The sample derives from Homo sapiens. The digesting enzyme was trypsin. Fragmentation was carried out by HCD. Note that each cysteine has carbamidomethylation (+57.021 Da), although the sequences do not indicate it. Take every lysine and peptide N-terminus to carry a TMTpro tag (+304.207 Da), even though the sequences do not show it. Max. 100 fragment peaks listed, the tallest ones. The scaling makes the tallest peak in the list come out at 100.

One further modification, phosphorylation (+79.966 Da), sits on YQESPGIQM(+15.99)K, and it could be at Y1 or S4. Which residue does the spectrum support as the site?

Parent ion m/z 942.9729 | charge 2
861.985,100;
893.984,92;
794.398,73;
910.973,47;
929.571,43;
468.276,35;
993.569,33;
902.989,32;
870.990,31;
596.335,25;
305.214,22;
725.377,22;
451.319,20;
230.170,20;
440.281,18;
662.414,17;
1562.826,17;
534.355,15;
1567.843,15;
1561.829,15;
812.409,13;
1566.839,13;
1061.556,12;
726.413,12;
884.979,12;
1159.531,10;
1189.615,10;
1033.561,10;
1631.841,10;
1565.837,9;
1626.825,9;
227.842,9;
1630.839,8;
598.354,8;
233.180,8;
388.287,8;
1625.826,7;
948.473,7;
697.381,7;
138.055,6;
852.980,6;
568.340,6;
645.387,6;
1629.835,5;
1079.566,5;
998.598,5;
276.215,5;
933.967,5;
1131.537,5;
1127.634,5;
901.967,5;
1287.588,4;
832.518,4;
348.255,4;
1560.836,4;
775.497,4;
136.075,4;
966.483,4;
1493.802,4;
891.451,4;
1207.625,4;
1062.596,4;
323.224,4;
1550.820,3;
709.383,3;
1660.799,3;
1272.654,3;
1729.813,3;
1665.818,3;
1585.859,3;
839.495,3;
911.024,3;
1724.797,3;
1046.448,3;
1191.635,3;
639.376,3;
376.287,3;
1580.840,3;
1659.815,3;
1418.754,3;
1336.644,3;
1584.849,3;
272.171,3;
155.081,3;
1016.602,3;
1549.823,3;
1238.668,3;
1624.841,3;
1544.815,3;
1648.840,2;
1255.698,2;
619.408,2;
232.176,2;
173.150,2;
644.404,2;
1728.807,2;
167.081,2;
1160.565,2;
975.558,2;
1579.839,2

The location is S4: YQES(+79.97)PGIQM(+15.99)K. Localization to S4 is in line with b1 at 468.276, b2 at 596.335 and b3 at 725.377; localization to Y1 is not.

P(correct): 99%
Matched peaks: 136.075 (imm(Y)); 305.214 (whole tag); 440.281 (a1); 451.319 (y1); 468.276 (b1); 534.355 (y2-CH4SO); 568.340 (a2); 596.335 (b2); 598.354 (y2); 662.414 (y3-CH4SO); 697.381 (a3); 709.383 (y3-NH3); 725.377 (b3); 726.413 (y3); 775.497 (y4-CH4SO); 794.398 (b4-H3PO4); 832.518 (y5-CH4SO); 839.495 (y4); 891.451 (b5-H3PO4); 893.984 (prec-H3PO4++); 910.973 (prec-CH4SO++); 929.571 (y6-CH4SO); 933.967 (prec-H2O++); 948.473 (b6-H3PO4); 993.569 (y6); 1046.448 (b6); 1061.556 (b7-H3PO4); 1062.596 (y7-H3PO4); 1131.537 (a7); 1159.531 (b7); 1160.565 (y7); 1189.615 (b8-H3PO4); 1191.635 (y8-H3PO4); 1287.588 (b8); 1336.644 (b9-H3PO4)